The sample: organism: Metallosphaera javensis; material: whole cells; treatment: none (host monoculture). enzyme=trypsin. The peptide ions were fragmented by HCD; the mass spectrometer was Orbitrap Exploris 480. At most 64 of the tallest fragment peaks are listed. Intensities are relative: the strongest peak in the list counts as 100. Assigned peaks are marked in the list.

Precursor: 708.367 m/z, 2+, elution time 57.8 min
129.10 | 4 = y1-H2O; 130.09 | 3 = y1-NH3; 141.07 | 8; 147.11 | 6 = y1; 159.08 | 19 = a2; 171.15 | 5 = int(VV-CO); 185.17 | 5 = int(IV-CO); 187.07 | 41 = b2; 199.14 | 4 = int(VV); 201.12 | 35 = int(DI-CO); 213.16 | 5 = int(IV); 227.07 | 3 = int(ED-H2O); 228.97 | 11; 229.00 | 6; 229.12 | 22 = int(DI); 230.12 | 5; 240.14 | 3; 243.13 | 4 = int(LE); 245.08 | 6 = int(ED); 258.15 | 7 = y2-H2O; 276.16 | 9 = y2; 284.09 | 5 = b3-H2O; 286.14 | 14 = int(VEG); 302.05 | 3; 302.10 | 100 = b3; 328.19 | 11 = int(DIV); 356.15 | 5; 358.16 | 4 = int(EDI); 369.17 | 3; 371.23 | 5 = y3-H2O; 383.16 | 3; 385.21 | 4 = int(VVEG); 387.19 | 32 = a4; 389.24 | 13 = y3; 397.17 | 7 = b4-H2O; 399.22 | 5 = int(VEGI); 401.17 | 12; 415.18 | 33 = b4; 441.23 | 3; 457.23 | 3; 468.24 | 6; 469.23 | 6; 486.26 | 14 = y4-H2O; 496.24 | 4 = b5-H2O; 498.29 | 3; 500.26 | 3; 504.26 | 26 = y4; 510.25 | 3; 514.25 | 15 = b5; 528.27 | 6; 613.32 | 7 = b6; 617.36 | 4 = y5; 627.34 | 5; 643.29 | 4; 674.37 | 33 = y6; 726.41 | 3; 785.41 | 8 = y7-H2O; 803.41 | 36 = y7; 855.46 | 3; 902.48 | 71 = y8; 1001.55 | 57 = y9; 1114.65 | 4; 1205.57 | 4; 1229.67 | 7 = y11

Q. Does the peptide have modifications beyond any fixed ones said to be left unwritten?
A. None.

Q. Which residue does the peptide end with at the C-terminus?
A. K = lysine.

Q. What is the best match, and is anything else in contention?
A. {"GEDIVVEGIDLEK": "secure"}

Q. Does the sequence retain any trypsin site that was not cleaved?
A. Count: 0.

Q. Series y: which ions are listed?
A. y1, y2, y3, y4, y5, y6, y7, y8, y9 and y11.

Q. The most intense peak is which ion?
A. m/z 302.10 = b3; the first 3 residues (GED), charge 1+.